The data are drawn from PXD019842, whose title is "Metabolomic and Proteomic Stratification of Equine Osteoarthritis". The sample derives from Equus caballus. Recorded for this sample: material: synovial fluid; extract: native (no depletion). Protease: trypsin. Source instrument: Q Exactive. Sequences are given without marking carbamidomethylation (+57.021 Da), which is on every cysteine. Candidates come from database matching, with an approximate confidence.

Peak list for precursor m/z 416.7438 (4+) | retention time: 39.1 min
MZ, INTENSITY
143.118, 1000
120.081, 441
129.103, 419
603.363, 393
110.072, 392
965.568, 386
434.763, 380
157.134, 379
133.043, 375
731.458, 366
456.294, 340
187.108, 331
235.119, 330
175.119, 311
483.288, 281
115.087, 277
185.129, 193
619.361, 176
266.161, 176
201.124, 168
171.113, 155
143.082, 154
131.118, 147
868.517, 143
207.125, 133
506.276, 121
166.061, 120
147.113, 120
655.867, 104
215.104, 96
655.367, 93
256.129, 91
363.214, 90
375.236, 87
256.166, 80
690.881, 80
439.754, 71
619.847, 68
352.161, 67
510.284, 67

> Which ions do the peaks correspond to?
a2: 143.118
imm F: 120.081
y5: 603.363
imm H: 110.072
y8: 965.568
y7^2+: 434.763
internal IA-CO: 157.134
imm C(cam): 133.043
y6: 731.458
y4: 456.294
internal PH: 235.119
y1: 175.119
y8^2+: 483.288
internal AA-CO: 115.087
internal IA: 185.129
internal HK: 266.161
b2: 171.113
internal AA: 143.082
y7: 868.517
internal PH-CO: 207.125
y11^2+ isotope: 655.867
y11^2+: 655.367
internal PHK: 363.214
internal IAA: 256.166
y12^2+: 690.881
y10^2+: 619.847
internal PHKF: 510.284

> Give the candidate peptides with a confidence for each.
* GLIAALCPHKFPALR (prob. 99%)